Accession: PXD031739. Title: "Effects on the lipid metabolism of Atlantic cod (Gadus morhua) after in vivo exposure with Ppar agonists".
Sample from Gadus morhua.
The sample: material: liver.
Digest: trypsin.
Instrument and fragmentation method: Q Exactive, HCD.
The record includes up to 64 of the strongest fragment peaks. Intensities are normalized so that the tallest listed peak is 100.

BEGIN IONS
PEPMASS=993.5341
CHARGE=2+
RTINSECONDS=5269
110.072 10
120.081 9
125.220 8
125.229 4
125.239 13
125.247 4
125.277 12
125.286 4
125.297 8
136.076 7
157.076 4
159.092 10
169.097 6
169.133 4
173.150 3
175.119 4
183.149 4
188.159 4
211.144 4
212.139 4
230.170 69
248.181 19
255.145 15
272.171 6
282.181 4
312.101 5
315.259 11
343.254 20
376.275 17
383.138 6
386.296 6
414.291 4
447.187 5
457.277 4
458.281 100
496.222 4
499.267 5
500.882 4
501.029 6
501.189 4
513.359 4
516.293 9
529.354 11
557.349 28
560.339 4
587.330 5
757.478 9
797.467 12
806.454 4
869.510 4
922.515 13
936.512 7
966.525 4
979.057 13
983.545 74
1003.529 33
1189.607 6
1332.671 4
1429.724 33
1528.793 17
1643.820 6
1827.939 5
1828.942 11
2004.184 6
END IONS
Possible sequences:
#1 [+229.1629]-LDVPSFDWPIAPFPR | very strong
Peak labels: 120.081 = Imm-F, 159.092 = Imm-W, 169.097 = internal AP, 175.119 = y1, 183.149 = internal PI-CO, 211.144 = internal PI, 230.170 = intact tag, 255.145 = y2-NH3, 272.171 = y2, 282.181 = internal PIA, 315.259 = a1, 343.254 = b1, 447.187 = internal PSFD, 458.281 = b2, 499.267 = y4-NH3, 516.293 = y4, 529.354 = a3, 557.349 = b3, 587.330 = y5, 797.467 = y7, 966.525 = y8-NH3, 983.545 = y8, 1003.529 = b7, 1189.607 = b8, 1332.671 = y11, 1429.724 = y12, 1528.793 = y13, 1643.820 = y14